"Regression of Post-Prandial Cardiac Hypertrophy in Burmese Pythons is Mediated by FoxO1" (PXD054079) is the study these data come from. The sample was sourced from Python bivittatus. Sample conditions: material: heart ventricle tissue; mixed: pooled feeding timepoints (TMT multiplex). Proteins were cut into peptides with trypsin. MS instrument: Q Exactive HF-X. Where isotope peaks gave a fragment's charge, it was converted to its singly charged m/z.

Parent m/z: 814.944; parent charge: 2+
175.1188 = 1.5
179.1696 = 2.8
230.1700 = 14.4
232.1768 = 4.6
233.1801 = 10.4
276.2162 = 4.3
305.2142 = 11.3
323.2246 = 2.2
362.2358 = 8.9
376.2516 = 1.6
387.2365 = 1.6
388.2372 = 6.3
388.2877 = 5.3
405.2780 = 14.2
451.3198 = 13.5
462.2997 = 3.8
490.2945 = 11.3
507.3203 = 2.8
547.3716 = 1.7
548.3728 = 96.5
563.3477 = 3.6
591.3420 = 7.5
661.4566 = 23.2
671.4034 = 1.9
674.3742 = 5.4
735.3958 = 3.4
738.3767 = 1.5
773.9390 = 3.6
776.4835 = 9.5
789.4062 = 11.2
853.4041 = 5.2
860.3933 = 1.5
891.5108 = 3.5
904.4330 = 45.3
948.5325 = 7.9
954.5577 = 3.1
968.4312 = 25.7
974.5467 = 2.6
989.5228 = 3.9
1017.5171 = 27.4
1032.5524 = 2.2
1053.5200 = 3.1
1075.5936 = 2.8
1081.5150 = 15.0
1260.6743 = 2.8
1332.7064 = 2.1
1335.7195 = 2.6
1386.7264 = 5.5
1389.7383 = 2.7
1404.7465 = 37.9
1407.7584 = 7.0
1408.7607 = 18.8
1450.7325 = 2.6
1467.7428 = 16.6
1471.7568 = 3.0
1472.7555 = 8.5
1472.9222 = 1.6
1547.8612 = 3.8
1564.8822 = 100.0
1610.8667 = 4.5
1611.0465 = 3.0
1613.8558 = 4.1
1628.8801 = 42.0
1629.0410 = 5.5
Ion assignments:
| m/z | ion |
|---|---|
| 451.3198 | y1 |
| 548.3728 | y2 |
| 661.4566 | y3 |
| 776.4835 | y4 |
| 891.5108 | y5 |
| 362.2358 | b1 |
| 490.2945 | b2 |
| 591.3420 | b3 |
| 738.3767 | b4 |
| 853.4041 | b5 |
| 968.4312 | b6 |
| 1081.5150 | b7 |
| 974.5467 | y6-CH4SO |
| 1075.5936 | y7-CH4SO |
| 674.3742 | b4-CH4SO |
| 789.4062 | b5-CH4SO |
| 904.4330 | b6-CH4SO |
| 1017.5171 | b7-CH4SO |
| 462.2997 | a2 |
| 563.3477 | a3 |
| 1053.5200 | a7 |
| 1628.8801 | precursor |
| 305.2142 | intact tag |
Top candidate: [TMTpro]-GQTM[Oxidation]DDIPK[TMTpro], 99%
PTMs: a TMTpro tag on the N-terminus, oxidation on M4 and a TMTpro tag on K9
Chemical formula: C57[13C]14H119N13[15N]4O23S
Monoisotopic mass: 1627.8737 Da
Intensity explained: 53%
Cleavages seen: 8 of 8
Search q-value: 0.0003
Protein's organism: Python bivittatus
Neutral mass: 1627.873 Da
Order not shown by the fragments: none